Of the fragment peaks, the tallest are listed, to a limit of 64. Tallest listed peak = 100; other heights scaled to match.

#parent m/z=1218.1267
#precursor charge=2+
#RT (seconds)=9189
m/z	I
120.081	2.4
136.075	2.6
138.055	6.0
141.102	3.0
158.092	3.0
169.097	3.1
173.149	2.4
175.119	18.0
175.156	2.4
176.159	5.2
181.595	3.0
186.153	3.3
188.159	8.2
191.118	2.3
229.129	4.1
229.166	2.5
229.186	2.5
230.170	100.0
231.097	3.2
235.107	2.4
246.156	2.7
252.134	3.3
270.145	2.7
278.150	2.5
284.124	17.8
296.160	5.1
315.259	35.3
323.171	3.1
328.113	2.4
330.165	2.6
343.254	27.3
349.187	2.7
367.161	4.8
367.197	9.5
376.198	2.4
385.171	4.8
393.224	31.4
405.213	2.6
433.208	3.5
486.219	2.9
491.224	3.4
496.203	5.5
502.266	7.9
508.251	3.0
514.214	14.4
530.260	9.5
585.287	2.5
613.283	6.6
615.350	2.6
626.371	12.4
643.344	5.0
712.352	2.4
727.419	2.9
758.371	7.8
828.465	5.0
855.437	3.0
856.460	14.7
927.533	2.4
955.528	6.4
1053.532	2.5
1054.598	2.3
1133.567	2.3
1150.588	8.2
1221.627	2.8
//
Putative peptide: [+229.1629]-LPADTEVVC[+57.0215]APPTAYIDFAR, 0.99
Modifications: a TMT 6/10/11-plex tag on the N-terminus and carbamidomethylation on C9
Chemical formula: C107[13C]4H172N25[15N]O33S
Theoretical neutral mass: 2434.2405 Da
Mass error: -0.7 ppm
Share of listed intensity explained: 80%
Cleavages seen: 14 of 19
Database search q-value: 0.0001
Precursor neutral mass: 2434.239 Da
Ions assigned: 120.081 is immonium F, 136.075 is immonium Y, 158.092 is y1-NH3, 175.119 is y1, 229.129 is y2-NH3, 230.170 is cleaved tag, 246.156 is y2, 252.134 is int PTA-H2O, 270.145 is int PTA, 278.150 is int PPT-H2O, 284.124 is int PAD, 296.160 is int PPT, 315.259 is a1, 330.165 is int TEV, 343.254 is b1, 367.197 is int APPT, 376.198 is y3-NH3, 385.171 is int PADT, 393.224 is y3, 433.208 is int PTAY, 491.224 is y4-NH3, 508.251 is y4, 514.214 is int PADTE, 530.260 is int PPTAY, 613.283 is int PADTEV, 626.371 is b4, 643.344 is int PPTAYI, 727.419 is b5, 828.465 is a6, 855.437 is y7, 856.460 is b6, 927.533 is a7, 955.528 is b7, 1053.532 is y9, 1054.598 is b8, 1133.567 is y10-NH3, 1150.588 is y10, 1221.627 is y11

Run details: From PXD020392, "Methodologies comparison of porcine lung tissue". organism=Sus scrofa domesticus. Sample details: material: lung tissue; tmt mix: control and hydrogen sulfide inhalation lung samples; fraction: fraction 4. The proteins were cleaved with trypsin. Mass spectrometer: Orbitrap Fusion Lumos. Fragmentation method: HCD.